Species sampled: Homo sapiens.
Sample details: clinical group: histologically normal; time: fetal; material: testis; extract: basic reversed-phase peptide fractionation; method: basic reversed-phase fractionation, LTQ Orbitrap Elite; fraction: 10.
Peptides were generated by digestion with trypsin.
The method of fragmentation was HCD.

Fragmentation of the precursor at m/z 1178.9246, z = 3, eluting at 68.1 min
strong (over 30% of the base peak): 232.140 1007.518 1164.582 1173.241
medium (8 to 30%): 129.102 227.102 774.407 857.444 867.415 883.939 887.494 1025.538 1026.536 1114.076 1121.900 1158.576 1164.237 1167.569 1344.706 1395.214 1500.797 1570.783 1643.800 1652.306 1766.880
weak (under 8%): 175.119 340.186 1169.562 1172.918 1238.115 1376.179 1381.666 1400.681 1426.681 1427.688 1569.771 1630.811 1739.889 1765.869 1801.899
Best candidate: [Carbamyl]-ELNDIRFEFTPGRDTAEGVSQELISAGLVDGR, high, 90%
Calculated monoisotopic mass: 3533.7387 Da
Error: +3.8 ppm
Bonds covered: 11 of 31
Protein's organism: Homo sapiens
Measured neutral mass: 3533.752 Da
Residues whose order the peaks leave open: E1-R6, F7-E8, P11-D14, T15-E17, G18-V19, S20-L23, S25-D30
Fragment assignments: 175.119 y1, 232.140 y2, 774.407 y8, 867.415 b14++, 887.494 y9, 1114.076 y22++, 1164.582 y23++, 1172.918 p-H2O+++, 1173.241 p-NH3+++, 1238.115 y24++, 1344.706 y13, 1376.179 y26++, 1500.797 y15, 1643.800 b30-NH3++, 1652.306 b30++